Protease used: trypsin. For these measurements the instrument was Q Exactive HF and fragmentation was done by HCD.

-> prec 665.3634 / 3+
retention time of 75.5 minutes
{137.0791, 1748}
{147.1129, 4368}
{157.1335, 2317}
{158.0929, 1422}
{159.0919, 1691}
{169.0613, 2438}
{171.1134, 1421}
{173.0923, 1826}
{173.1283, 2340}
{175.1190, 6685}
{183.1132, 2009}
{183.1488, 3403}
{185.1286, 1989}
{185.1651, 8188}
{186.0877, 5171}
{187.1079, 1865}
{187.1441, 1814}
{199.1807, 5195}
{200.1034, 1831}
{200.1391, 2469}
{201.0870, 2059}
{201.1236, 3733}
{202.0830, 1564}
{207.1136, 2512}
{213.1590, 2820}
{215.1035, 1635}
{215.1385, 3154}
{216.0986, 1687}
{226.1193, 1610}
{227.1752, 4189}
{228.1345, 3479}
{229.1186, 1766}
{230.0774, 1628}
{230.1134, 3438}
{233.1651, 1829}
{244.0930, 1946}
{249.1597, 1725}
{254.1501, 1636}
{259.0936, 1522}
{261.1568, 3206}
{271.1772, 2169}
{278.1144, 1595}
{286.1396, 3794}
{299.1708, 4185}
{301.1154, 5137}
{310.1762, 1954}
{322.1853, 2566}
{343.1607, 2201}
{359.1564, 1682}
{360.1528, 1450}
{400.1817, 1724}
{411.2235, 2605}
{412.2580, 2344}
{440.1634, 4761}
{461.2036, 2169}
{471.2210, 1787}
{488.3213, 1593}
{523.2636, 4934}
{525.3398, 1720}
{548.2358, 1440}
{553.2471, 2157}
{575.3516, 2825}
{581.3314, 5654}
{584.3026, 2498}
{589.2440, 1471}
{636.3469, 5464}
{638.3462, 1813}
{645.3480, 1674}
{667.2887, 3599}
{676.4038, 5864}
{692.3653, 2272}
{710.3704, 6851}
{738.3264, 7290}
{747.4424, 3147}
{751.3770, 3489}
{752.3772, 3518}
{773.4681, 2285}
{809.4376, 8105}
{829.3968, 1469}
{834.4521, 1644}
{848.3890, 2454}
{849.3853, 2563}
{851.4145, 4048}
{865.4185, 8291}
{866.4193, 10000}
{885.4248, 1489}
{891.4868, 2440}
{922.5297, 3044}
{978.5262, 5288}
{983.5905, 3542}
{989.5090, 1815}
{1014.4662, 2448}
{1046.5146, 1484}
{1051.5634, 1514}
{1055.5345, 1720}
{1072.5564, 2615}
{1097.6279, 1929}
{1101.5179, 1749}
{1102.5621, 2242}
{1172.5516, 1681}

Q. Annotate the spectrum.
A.
147.1129: y(1)
310.1762: y(2)
411.2235: y(3)
581.3314: y(5)
710.3704: y(6)
809.4376: y(7)
922.5297: y(8)
1051.5634: y(9)
227.1752: b(2)
412.2580: b(4)
525.3398: b(5)
1072.5564: b(10)
692.3653: y(6)-H2O
1055.5345: b(10)-NH3
199.1807: a(2)

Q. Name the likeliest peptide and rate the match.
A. ILANISPSFEIVEGLTYK
How sure: very strong, 99%
Probably mixed in: TQEETYNFLNDLSNFR (3+, m/z 664.31): y(1) 175.1190, b(2) 230.1134, y(2) 322.1853, b(3) 359.1564, y(4) 523.2636, b(5) 589.2440, y(5) 636.3469, y(6) 751.3770, y(7) 865.4185